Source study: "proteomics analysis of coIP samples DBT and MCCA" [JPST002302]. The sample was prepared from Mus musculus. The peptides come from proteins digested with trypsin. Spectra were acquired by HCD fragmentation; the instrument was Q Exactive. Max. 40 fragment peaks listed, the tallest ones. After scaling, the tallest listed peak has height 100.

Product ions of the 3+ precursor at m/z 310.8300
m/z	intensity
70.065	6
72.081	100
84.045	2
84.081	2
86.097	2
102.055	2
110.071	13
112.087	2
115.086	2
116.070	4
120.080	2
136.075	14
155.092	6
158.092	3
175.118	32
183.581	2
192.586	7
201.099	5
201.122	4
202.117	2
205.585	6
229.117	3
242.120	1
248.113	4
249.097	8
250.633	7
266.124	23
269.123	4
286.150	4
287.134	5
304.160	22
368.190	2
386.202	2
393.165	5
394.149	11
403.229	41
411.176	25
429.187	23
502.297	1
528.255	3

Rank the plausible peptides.
HQYVVER
How sure: very strong

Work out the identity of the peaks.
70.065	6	?
72.081	100	imm(V)
84.045	2	imm(E-H2O)
84.081	2	?
86.097	2	?
102.055	2	imm(E)
110.071	13	imm(H)
112.087	2	imm(R-NH3)
115.086	2	?
116.070	4	?
120.080	2	?
136.075	14	imm(Y)
155.092	6	?
158.092	3	y1-NH3
175.118	32	y1
183.581	2	?
192.586	7	?
201.099	5	?
201.122	4	int VE-CO
202.117	2	y3++
205.585	6	?
229.117	3	int VE
242.120	1	?
248.113	4	b2-H2O
249.097	8	b2-NH3
250.633	7	?
266.124	23	b2
269.123	4	?
286.150	4	y2-H2O
287.134	5	y2-NH3
304.160	22	y2
368.190	2	?
386.202	2	y3-NH3
393.165	5	?
394.149	11	?
403.229	41	y3
411.176	25	b3-H2O
429.187	23	b3
502.297	1	y4
528.255	3	b4

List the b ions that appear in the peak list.
b2, b3 and b4.